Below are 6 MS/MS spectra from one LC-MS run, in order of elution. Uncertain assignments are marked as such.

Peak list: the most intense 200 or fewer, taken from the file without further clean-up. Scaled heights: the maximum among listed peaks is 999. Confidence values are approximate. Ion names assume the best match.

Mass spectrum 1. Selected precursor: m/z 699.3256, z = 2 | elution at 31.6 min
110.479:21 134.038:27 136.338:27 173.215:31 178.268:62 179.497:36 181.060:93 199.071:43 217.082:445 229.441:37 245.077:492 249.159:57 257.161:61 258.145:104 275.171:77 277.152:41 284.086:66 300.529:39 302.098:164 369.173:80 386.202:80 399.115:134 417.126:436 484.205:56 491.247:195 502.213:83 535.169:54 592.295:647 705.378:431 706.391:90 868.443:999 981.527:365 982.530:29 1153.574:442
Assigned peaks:
275.171	y(2) +QK
491.247	y(4) +SE
592.295	y(5) +T
705.378	y(6) +I
868.443	y(7) +Y
981.527	y(8) +I
1153.574	y(10) +GD
245.077	b(2) +DE
302.098	b(3) +G
417.126	b(4) +D
257.161	y(2)-H2O
258.145	y(2)-NH3
386.202	y(3)-H2O
284.086	b(3)-H2O
399.115	b(4)-H2O
217.082	a(2)
249.159	internal IY-CO
277.152	internal IY
982.530	y(8) isotope
Likeliest peptide: DEGDIYITSEQK - secure, 99%
Mass error: +0.6 ppm
Explained intensity: 87%
Cleavages seen: 8 of 11
Observed mass: 1396.637 Da

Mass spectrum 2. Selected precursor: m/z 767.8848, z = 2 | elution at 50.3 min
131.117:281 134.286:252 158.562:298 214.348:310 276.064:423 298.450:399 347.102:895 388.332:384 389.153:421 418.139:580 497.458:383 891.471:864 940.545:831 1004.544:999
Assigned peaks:
891.471	y(7)
1004.544	y(8) +I
389.153	b(3) +IC[Carbamidomethyl]D
940.545	y(8)-CH4SO
347.102	internal C[Carbamidomethyl]DA
418.139	internal C[Carbamidomethyl]DAA
Likeliest peptide: IC[Carbamidomethyl]DAAIQLM[Oxidation]ENIK - probable, 90%
Mass error: +1.3 ppm
Explained intensity: 63%
Cleavages seen: 3 of 12
Observed mass: 1533.755 Da

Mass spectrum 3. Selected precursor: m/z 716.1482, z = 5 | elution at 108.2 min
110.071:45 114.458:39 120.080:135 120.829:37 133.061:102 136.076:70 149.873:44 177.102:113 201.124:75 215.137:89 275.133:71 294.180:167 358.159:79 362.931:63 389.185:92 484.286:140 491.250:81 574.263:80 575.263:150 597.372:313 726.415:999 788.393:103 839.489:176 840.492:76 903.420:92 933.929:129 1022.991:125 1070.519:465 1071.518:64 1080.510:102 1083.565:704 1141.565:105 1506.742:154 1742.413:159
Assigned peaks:
294.180	y(2) +FK
788.393	y(6)
1070.519	y(9) +PGQ
1141.565	y(10) +A
1506.742	y(13) +HEV
484.286	b(4)
597.372	b(5) +L
726.415	b(6) +E
839.489	b(7) +L
1083.565	b(9) +ED
358.159	internal LED
110.071	imm. H
120.080	imm. F
840.492	b(7) isotope
1071.518	y(9) isotope
Likeliest peptide: RDIVLELEDMGFDIEASHHEVAPGQHEIDFK - probable, 90%
Mass error: +1.5 ppm
Explained intensity: 69%
Cleavages seen: 10 of 30
Observed mass: 3575.705 Da

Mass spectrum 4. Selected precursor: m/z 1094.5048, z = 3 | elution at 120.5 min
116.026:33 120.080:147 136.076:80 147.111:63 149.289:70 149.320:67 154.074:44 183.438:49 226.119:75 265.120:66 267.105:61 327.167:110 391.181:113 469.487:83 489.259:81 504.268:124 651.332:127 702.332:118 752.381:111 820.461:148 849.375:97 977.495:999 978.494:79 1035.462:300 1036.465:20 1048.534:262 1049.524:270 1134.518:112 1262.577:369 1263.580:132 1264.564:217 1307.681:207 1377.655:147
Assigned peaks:
147.111	y(1) +K
391.181	y(3) +DE
504.268	y(4) +L
651.332	y(5) +F
752.381	y(6) +T
977.495	y(8) +PQ
489.259	y(8) 2+
1048.534	y(9) +A
1262.577	b(10)
226.119	internal PQ
265.120	internal TY
327.167	internal PQT
120.080	imm. F
136.076	imm. Y
978.494	y(8) isotope
1263.580	b(10) isotope
Likeliest peptide: LTYEHENFVELDNGFDFYAPQTFLDEK - probable, 90%
Mass error: +1.5 ppm
Explained intensity: 59%
Cleavages seen: 8 of 26
Observed mass: 3280.493 Da

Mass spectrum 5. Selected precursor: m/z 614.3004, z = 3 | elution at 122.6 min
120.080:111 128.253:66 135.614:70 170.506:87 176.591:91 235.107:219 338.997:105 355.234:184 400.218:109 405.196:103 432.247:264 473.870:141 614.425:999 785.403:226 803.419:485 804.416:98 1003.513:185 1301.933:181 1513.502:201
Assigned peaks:
432.247	y(4)
803.419	y(7) +EEI
1003.513	y(9) +TV
785.403	y(7)-H2O
235.107	a(2)
120.080	imm. F
804.416	y(7) isotope
Likeliest peptide: DFFEEGLTVEEIGLDK - uncertain, 60%
Observed mass: 1839.879 Da

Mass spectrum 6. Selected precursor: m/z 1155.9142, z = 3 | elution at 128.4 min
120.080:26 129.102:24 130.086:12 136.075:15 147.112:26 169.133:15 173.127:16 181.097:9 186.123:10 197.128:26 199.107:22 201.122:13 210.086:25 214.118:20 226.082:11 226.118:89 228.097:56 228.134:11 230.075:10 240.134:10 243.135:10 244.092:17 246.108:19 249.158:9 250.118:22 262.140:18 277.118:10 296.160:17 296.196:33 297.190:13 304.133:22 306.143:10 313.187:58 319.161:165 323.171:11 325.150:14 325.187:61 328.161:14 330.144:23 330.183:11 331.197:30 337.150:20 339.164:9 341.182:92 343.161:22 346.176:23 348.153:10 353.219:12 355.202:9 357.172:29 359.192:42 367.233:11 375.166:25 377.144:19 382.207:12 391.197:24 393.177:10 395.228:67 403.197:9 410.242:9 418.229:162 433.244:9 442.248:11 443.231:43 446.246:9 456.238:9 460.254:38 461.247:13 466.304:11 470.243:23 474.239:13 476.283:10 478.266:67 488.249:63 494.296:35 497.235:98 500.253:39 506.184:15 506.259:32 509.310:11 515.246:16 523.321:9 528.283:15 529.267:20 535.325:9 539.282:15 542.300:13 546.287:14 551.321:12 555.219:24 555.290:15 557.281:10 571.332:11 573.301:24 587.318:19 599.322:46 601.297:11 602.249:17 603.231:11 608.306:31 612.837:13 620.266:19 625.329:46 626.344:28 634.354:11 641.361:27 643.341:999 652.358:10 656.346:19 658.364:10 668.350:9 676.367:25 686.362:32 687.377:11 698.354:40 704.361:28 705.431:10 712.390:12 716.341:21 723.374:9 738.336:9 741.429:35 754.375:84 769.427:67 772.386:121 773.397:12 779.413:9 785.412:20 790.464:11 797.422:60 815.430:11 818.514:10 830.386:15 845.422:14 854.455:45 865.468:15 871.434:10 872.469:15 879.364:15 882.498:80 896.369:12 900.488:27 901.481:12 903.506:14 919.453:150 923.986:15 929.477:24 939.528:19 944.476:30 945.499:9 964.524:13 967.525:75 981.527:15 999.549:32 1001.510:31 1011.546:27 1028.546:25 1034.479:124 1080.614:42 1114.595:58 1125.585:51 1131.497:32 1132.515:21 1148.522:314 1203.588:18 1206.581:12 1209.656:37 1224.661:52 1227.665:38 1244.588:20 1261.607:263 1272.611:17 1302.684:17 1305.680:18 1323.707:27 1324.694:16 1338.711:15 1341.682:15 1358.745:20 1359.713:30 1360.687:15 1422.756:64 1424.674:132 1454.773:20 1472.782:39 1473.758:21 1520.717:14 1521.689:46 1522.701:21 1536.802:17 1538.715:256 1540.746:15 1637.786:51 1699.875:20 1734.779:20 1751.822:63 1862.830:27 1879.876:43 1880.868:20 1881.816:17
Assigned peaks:
147.112	y(1) +K
262.140	y(2) +D
319.161	y(3) +G
418.229	y(4) +V
546.287	y(5) +Q
643.341	y(6) +P
772.386	y(7) +E
919.453	y(8) +F
1034.479	y(9) +D
1148.522	y(10) +N
1261.607	y(11) +L
1424.674	y(12) +Y
1538.715	y(13) +N
1637.786	y(14) +V
1751.822	y(15) +N
246.108	b(3) +GTS
359.192	b(4) +I
506.259	b(5) +F
704.361	b(7) +PT
900.488	b(9) +PV
999.549	b(10) +V
1302.684	b(13) +GM[Oxidation]V
1359.713	b(14) +G
1472.782	b(15) +L
129.102	y(1)-H2O
130.086	y(1)-NH3
528.283	y(5)-H2O
529.267	y(5)-NH3
625.329	y(6)-H2O
754.375	y(7)-H2O
1131.497	y(10)-NH3
1244.588	y(11)-NH3
1520.717	y(13)-H2O
1521.689	y(13)-NH3
1734.779	y(15)-NH3
228.097	b(3)-H2O
341.182	b(4)-H2O
488.249	b(5)-H2O
1341.682	b(14)-H2O
1454.773	b(15)-H2O
331.197	a(4)
478.266	a(5)
676.367	a(7)
169.133	internal PV-CO
173.127	internal SI-CO
181.097	internal PT-H2O
186.123	internal NV-CO
197.128	internal PV
199.107	internal PT
201.122	internal SI
214.118	internal NV
226.082	internal EN-H2O
226.118	internal PQ
228.134	internal LN
230.075	internal ND
243.135	internal IE
244.092	internal EN
277.118	internal FE
296.160	internal PTP
296.196	internal PVV
304.133	internal VGM[Oxidation]
325.150	internal ENV-H2O
325.187	internal PQV
328.161	internal NVN
343.161	internal ENV
346.176	internal FPT
353.219	internal PVVG
377.144	internal NDF
382.207	internal PQVG
391.197	internal NYL
395.228	internal PTPV
443.231	internal FPTP
494.296	internal PTPVV
497.235	internal PQVGD
500.253	internal PVVGM[Oxidation]
551.321	internal PTPVVG
599.322	internal PVVGM[Oxidation]V
120.080	imm. F
136.075	imm. Y
1522.701	y(13)-NH3 isotope
Likeliest peptide: GTSIFPTPVVGM[Oxidation]VGLIENVNYLNDFEPQVGDK - secure, 99%
Mass error: +1.0 ppm
Explained intensity: 66%
Cleavages seen: 24 of 31
Observed mass: 3464.721 Da

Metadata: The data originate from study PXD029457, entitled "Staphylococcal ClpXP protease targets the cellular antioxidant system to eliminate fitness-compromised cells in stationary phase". The sample was prepared from Staphylococcus aureus. Proteins were digested with trypsin. Data were collected on Orbitrap Fusion Lumos.